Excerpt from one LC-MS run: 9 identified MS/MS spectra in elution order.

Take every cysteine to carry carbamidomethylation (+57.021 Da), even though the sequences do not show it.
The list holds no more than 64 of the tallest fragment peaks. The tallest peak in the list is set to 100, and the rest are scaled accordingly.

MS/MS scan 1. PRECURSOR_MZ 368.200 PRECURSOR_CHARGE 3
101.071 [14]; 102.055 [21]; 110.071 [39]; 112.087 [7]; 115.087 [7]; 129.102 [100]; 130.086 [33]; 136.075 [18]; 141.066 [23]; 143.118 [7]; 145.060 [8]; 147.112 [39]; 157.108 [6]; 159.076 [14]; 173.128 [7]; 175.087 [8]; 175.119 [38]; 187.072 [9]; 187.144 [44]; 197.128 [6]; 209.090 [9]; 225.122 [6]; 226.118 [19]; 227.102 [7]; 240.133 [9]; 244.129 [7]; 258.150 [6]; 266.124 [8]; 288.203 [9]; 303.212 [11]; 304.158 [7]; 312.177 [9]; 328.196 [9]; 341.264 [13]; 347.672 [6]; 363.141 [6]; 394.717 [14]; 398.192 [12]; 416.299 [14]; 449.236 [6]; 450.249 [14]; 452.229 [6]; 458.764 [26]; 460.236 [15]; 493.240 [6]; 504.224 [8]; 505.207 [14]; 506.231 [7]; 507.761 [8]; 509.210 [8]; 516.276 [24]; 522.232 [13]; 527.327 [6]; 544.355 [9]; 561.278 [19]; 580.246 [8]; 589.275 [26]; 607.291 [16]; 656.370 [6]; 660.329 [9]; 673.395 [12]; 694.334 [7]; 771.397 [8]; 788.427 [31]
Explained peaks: y1 at 147.112, y2 at 303.212, y3 at 416.299, y4 at 544.355, y5 at 673.395, y6 at 788.427, y6²⁺ at 394.717, y7²⁺ at 458.764, y8²⁺ at 516.276, b2 at 187.072, y1-H2O at 129.102, y1-NH3 at 130.086, y4-NH3 at 527.327, y5-NH3 at 656.370, y5-H2O²⁺ at 328.196, y6-NH3 at 771.397, y7-NH3²⁺ at 450.249, y8-NH3²⁺ at 507.761, a2 at 159.076, immonium Q at 101.071, immonium E at 102.055, immonium R-NH3 at 112.087
ID: ADKDEQIRK (confidence 99%)
Monoisotopic mass: 1101.5778 Da
From protein: DNA repair protein RAD50 (RAD50, Q92878)
Residues: 546-554
Species: Homo sapiens
Measured neutral mass: 1101.578 Da

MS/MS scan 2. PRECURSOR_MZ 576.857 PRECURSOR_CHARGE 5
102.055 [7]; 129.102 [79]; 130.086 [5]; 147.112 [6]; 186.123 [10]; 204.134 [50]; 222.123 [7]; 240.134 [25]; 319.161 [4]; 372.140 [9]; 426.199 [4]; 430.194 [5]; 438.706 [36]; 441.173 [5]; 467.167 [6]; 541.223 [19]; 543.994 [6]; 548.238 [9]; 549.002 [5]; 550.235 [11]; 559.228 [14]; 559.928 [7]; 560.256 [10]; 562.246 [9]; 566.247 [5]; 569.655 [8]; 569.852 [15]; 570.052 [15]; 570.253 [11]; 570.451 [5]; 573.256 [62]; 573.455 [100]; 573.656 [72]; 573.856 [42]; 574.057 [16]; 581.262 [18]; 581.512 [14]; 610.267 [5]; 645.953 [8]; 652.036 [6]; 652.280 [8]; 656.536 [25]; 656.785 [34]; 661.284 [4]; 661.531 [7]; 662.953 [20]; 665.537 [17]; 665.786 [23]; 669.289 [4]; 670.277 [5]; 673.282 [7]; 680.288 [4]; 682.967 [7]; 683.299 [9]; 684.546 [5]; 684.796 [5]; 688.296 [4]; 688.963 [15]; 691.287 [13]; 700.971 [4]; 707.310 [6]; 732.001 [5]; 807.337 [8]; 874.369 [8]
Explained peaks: y1 at 147.112, y2 at 204.134, y3 at 319.161, y5 at 562.246, y6 at 691.287, y8²⁺ at 438.706, y15³⁺ at 559.928, y17³⁺ at 645.953, y18³⁺ at 688.963, y1-H2O at 129.102, y1-NH3 at 130.086, y2-H2O at 186.123, y4-H2O at 430.194, y6-H2O at 673.282, y11-H2O²⁺ at 566.247, b2-H2O at 240.134, b4-H2O at 426.199, b5-H2O at 541.223, a1 at 102.055, p-H2O⁵⁺ at 573.256, p-NH3⁵⁺ at 573.455, p-NH3⁵⁺ isotope at 573.656, p-NH3⁵⁺ 2nd isotope at 573.856, p-NH3⁵⁺ 3rd isotope at 574.057
ID: EKGEDEKEEEDRKETGDGKENEDGK (confidence 90%)
Monoisotopic mass: 2879.2541 Da
From protein: High mobility group nucleosome-binding domain-containing protein 5 (HMGN5, P82970)
Residues: 191-215
Species: Homo sapiens
Measured neutral mass: 2879.249 Da

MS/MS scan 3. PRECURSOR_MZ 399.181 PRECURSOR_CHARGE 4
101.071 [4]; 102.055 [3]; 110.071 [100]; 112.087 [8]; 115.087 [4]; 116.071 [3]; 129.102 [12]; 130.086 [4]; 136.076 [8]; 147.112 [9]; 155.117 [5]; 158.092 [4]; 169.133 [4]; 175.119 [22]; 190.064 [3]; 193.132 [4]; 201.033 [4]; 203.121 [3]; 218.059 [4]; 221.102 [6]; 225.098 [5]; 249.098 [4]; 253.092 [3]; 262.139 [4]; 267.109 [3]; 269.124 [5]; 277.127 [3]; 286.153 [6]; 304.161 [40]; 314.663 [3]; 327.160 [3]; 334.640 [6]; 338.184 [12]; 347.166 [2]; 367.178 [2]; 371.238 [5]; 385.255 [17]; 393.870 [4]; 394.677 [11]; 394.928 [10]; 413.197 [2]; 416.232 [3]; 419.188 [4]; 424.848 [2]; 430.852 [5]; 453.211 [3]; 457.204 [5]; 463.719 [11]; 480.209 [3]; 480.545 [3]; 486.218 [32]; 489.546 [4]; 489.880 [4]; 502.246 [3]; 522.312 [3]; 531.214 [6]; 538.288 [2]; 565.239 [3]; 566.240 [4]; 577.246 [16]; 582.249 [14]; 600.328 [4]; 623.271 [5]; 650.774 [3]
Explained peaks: y1 at 175.119, y2 at 304.161, y3 at 419.188, y4 at 582.249, y6²⁺ at 413.197, y7²⁺ at 463.719, y11³⁺ at 457.204, y12³⁺ at 486.218, b2 at 225.098, b5²⁺ at 277.127, b6²⁺ at 334.640, b11³⁺ at 430.852, y1-NH3 at 158.092, y2-H2O at 286.153, p-H2O⁴⁺ at 394.677, immonium E at 102.055, immonium H at 110.071, immonium R-NH3 at 112.087, immonium Y at 136.076, p-H2O⁴⁺ isotope at 394.928
ID: HSGRDDTSRYDER (confidence 99%)
Monoisotopic mass: 1592.6928 Da
From protein: U1 small nuclear ribonucleoprotein 70 kDa (SNRNP70, P08621)
Residues: 210-222
Species: Homo sapiens
Measured neutral mass: 1592.695 Da

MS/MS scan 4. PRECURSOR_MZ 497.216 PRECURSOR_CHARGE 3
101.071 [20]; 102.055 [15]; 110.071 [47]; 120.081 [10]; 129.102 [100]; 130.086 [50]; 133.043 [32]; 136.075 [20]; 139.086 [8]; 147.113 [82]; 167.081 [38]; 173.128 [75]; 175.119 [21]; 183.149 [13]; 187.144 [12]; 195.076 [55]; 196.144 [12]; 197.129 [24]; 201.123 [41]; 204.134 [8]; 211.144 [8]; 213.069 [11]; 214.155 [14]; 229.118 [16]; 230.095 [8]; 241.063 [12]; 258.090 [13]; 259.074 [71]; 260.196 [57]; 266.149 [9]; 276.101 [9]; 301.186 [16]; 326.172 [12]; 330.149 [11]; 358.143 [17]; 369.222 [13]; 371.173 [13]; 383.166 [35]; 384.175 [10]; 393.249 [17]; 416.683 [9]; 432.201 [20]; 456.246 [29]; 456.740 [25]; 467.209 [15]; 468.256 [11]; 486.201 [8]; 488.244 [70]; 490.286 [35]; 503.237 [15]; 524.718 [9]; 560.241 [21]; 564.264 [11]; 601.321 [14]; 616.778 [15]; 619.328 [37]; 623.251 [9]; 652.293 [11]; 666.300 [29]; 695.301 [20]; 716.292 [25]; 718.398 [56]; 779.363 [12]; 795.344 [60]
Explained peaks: y1 at 147.113, y5 at 564.264, y6 at 695.301, y7²⁺ at 416.683, y8²⁺ at 467.209, y9²⁺ at 524.718, y10²⁺ at 560.241, y11²⁺ at 616.778, b2 at 258.090, b3 at 371.173, b7 at 795.344, y1-H2O at 129.102, y1-NH3 at 130.086, a1 at 133.043, a2 at 230.095, immonium E at 102.055, immonium H at 110.071
ID: CPLADTHMNSSEK (confidence 99%)
Monoisotopic mass: 1488.6337 Da
From protein: Leucine-rich repeat-containing protein 42 (LRRC42, Q9Y546)
Residues: 350-362
Species: Homo sapiens
Measured neutral mass: 1488.626 Da

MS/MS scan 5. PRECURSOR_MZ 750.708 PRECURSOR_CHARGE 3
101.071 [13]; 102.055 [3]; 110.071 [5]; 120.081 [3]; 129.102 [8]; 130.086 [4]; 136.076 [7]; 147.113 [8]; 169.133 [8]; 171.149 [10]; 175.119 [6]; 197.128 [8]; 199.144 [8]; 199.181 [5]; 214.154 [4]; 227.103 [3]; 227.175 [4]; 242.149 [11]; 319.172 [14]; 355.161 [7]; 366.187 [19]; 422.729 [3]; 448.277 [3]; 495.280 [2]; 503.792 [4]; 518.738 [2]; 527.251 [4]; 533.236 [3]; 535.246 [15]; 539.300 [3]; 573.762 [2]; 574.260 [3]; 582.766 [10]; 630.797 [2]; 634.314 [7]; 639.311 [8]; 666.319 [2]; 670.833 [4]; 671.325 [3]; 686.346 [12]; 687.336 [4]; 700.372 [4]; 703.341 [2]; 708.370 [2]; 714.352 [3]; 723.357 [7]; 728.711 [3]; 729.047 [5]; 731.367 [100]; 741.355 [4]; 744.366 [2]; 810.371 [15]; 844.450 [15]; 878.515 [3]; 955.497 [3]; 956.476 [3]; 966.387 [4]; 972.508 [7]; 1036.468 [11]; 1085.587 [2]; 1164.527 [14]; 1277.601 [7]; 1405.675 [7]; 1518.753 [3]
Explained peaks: y1 at 175.119, y3 at 319.172, y5 at 535.246, y6 at 634.314, y7 at 731.367, y7²⁺ at 366.187, y8 at 844.450, y8²⁺ at 422.729, y9 at 972.508, y10 at 1085.587, b2 at 199.144, b6 at 666.319, b8 at 810.371, b10 at 1036.468, b10²⁺ at 518.738, b11 at 1164.527, b11²⁺ at 582.766, b12 at 1277.601, b12²⁺ at 639.311, b13 at 1405.675, b13²⁺ at 703.341, b14 at 1518.753, b11-H2O²⁺ at 573.762, b12-NH3²⁺ at 630.797, a2 at 171.149, p-H2O³⁺ at 744.366, int. PV-CO at 169.133, int. PV at 197.128, int. QL-CO at 214.154, int. PE at 227.103, int. QL at 242.149, int. PEQ at 355.161, immonium Q at 101.071, immonium E at 102.055, immonium H at 110.071, b11-H2O²⁺ isotope at 574.260
ID: VVNTDHGSPEQLQIPVTDSGR as its M+1 isotope (confidence 90%)
Monoisotopic mass: 2248.1084 Da
From protein: Splicing regulator SDE2 (SDE2, Q6IQ49)
Residues: 271-291
Species: Homo sapiens
Measured neutral mass: 2249.102 Da (M+1 peak)

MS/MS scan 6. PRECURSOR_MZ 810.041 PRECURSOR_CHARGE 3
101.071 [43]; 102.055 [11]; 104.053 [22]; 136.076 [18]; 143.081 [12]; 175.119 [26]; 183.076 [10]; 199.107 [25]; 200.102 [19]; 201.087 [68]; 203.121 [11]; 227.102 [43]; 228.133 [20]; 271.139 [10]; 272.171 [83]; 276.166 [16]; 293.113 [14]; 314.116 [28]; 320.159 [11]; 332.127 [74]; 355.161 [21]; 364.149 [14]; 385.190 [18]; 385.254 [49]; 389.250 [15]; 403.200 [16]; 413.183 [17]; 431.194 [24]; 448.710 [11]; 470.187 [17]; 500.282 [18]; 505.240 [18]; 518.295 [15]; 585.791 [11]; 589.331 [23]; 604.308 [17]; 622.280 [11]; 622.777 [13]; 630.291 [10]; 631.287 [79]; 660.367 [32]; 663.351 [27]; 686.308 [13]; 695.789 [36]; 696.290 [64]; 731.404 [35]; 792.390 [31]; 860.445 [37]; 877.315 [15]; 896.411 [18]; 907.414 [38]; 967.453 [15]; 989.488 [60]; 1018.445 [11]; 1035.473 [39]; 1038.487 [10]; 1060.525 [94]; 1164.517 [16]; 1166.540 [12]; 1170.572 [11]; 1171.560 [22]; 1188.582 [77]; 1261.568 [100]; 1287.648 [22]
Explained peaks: y1 at 175.119, y2 at 272.171, y3 at 385.254, y4 at 500.282, y5 at 663.351, y6 at 792.390, y7 at 907.414, y8 at 1035.473, y9 at 1164.517, y10 at 1261.568, y10²⁺ at 631.287, b5 at 505.240, b6 at 604.308, b8 at 896.411, b9 at 967.453, b10 at 1038.487, b11 at 1166.540, y8-NH3 at 1018.445, y10-H2O²⁺ at 622.280, y10-NH3²⁺ at 622.777, y11-H2O²⁺ at 686.308, int. AAQ at 271.139, int. GYV at 320.159, int. QPE at 355.161, int. YEA at 364.149, int. PEQD at 470.187, immonium Q at 101.071, immonium E at 102.055, immonium Y at 136.076
ID: VGQGYVYEAAQPEQDEYDIPR as its M+1 isotope (confidence 90%)
Monoisotopic mass: 2426.1026 Da
From protein: Breast cancer anti-estrogen resistance protein 1 (BCAR1, P56945)
Residues: 218-238
Species: Homo sapiens
Measured neutral mass: 2427.101 Da (M+1 peak)

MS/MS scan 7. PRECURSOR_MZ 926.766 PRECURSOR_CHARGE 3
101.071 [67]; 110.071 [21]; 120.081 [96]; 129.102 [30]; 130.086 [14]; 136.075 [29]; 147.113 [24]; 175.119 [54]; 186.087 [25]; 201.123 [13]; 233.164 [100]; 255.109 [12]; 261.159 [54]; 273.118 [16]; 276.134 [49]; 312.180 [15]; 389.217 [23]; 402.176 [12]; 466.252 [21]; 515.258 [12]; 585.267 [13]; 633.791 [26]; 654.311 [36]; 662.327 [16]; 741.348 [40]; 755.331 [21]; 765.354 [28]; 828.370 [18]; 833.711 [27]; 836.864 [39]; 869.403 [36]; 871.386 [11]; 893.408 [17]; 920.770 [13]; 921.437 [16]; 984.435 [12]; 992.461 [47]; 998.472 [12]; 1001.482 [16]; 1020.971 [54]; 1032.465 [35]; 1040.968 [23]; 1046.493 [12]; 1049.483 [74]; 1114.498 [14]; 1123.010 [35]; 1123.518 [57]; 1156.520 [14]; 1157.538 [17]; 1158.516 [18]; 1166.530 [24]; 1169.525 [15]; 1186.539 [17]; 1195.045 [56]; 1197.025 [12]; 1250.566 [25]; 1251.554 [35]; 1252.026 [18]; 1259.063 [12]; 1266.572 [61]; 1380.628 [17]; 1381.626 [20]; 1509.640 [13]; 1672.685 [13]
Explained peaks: y1 at 175.119, y2 at 312.180, y5 at 654.311, y6 at 741.348, y7 at 869.403, y8 at 1032.465, y9 at 1169.525, y9²⁺ at 585.267, y10 at 1266.572, y10²⁺ at 633.791, y11 at 1380.628, y12 at 1509.640, y12²⁺ at 755.331, y13²⁺ at 836.864, y14²⁺ at 893.408, y16²⁺ at 992.461, y17²⁺ at 1020.971, y18²⁺ at 1049.483, y19²⁺ at 1123.010, y20²⁺ at 1166.530, y21²⁺ at 1195.045, y22²⁺ at 1259.063, b2 at 261.159, b3 at 389.217, y18-NH3²⁺ at 1040.968, y19-NH3²⁺ at 1114.498, y20-H2O²⁺ at 1157.538, y21-NH3²⁺ at 1186.539, y22-NH3²⁺ at 1250.566, b5-H2O at 515.258, b6-H2O at 662.327, a2 at 233.164, p-NH3³⁺ at 920.770, int. QG at 186.087, int. QGS-H2O at 255.109, int. QGS at 273.118, int. FQ at 276.134, immonium Q at 101.071, immonium H at 110.071, immonium F at 120.081, immonium Y at 136.075, y19²⁺ isotope at 1123.518, y11 isotope at 1381.626
ID: IFQGSFGGPTLYENPHYQSPNMHR as its M+1 isotope (confidence 90%)
Monoisotopic mass: 2776.2816 Da
From protein: Ribosome biogenesis protein BRX1 homolog (BRIX1, Q8TDN6)
Residues: 243-266
Species: Homo sapiens
Measured neutral mass: 2777.276 Da (M+1 peak)

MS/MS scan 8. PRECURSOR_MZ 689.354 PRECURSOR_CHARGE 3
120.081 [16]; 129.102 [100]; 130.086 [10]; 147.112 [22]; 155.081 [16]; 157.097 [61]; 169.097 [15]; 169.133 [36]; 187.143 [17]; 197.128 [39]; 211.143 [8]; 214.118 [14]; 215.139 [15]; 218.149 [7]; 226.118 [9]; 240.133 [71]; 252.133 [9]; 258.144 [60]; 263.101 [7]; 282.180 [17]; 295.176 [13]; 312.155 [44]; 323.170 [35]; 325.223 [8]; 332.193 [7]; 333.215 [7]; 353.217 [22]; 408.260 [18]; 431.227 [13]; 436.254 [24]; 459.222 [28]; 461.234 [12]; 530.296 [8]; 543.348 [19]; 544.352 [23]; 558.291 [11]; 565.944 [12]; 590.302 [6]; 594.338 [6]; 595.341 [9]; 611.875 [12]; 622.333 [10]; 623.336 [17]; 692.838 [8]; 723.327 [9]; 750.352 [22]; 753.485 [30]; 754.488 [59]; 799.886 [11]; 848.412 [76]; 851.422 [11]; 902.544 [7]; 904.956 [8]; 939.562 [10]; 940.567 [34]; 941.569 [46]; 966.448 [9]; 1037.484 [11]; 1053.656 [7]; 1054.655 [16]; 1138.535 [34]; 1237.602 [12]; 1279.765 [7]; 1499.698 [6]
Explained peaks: y1 at 147.112, y2 at 218.149, y3 at 332.193, y4 at 461.234, y6 at 723.327, y7 at 851.422, y8 at 966.448, y9 at 1037.484, y10 at 1138.535, y11 at 1237.602, y12²⁺ at 692.838, y13 at 1499.698, y13²⁺ at 750.352, y14²⁺ at 799.886, y15²⁺ at 848.412, y15³⁺ at 565.944, y16²⁺ at 904.956, b1 at 157.097, b2 at 258.144, y1-NH3 at 130.086, b2-H2O at 240.133, b3-H2O at 353.217, a1 at 129.102, int. PV-CO at 169.133, int. TL-CO at 187.143, int. PV at 197.128, int. LP at 211.143, int. TL at 215.139, int. DF at 263.101, int. PVD at 312.155, int. PVDF at 459.222, int. PVDFV at 558.291, immonium F at 120.081
ID: (carb)-ITLPVDFVTADKFDENAK (confidence 99%)
Monoisotopic mass: 2065.0368 Da
From protein: Phosphoglycerate kinase 1 (PGK1, P00558)
Residues: 280-297
Species: Homo sapiens
Measured neutral mass: 2065.040 Da

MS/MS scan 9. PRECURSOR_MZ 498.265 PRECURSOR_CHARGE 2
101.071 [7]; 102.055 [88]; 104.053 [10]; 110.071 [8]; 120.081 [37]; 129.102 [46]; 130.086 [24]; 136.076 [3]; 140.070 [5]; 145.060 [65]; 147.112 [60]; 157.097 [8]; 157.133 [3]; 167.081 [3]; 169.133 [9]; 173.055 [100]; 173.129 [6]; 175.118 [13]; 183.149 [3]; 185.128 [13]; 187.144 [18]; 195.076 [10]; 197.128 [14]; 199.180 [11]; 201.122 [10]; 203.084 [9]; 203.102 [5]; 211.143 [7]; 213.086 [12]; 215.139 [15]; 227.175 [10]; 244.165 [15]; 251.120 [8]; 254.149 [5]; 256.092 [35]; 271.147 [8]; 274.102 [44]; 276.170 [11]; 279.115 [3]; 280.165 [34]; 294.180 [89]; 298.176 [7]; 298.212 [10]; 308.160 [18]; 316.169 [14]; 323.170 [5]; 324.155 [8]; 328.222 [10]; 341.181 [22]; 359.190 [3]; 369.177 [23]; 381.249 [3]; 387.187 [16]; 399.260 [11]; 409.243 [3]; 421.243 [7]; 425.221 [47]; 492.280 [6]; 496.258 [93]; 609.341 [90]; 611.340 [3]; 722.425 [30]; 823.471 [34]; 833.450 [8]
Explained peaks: y1 at 147.112, y2 at 294.180, y3 at 425.221, y4 at 496.258, y5 at 609.341, y6 at 722.425, y7 at 823.471, b1 at 173.055, b2 at 274.102, b3 at 387.187, y1-H2O at 129.102, y1-NH3 at 130.086, y2-H2O at 276.170, b2-H2O at 256.092, b3-H2O at 369.177, a1 at 145.060, a3 at 359.190, int. LA-CO at 157.133, int. LA at 185.128, int. TL-CO at 187.144, int. TL-H2O at 197.128, int. LL-CO at 199.180, int. AM at 203.084, int. TL at 215.139, int. LL at 227.175, int. MF-CO at 251.120, int. MF at 279.115, int. LLA at 298.212, int. LAM at 316.169, int. TLL at 328.222, int. TLLA at 399.260, immonium E at 102.055, immonium M at 104.053, immonium F at 120.081
ID: (carb)-ETLLAMFK (confidence 99%)
Monoisotopic mass: 994.5158 Da
From protein: Threonine--tRNA ligase 1, cytoplasmic (TARS1, P26639)
Residues: 224-231
Species: Homo sapiens
Measured neutral mass: 994.515 Da

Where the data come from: The biological source of the sample is Homo sapiens. Recorded for this sample: material: cell line; strain: TYKNUCP. The peptides result from digestion with trypsin. Fragmentation technique: HCD.